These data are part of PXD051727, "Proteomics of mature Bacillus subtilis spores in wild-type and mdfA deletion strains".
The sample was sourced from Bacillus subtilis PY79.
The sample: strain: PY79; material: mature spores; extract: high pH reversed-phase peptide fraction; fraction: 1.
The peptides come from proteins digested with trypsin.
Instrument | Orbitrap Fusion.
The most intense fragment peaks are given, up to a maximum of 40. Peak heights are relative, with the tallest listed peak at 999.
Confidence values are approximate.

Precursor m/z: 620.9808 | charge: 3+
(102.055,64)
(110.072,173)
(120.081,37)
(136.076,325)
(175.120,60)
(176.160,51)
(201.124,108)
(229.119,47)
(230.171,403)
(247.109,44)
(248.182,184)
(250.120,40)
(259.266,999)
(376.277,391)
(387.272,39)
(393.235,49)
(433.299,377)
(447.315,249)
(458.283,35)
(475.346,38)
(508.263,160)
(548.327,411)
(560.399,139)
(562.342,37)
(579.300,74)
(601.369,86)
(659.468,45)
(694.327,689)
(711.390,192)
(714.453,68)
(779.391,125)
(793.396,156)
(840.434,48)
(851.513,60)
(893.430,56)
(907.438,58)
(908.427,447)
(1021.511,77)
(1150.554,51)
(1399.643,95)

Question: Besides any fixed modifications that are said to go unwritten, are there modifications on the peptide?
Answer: Yes. On the peptide: a TMT 6/10/11-plex tag on the N-terminus, deamidation on N6, deamidation on N10 and a TMT 6/10/11-plex tag on K12.

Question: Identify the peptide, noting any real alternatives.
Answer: [TMT6plex]-YDADVN[Deamidated]LEYN[Deamidated]GK[TMT6plex]
Match confidence: firm
Not ruled out: -

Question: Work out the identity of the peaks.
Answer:
  694.327 b4
  908.427 b6
  548.327 y3
  230.171 intact tag
  376.277 y1
  433.299 y2
  136.076 imm. Y
  711.390 y4
  508.263 b2
  793.396 b5
  201.124 int. N[Deamidated]L-CO
  1021.511 b7
  579.300 b3
  102.055 imm. E
  1150.554 b8
  393.235 b1
  840.434 y5
  229.119 int. N[Deamidated]L

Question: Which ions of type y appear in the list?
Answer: y1, y2, y3, y4 and y5.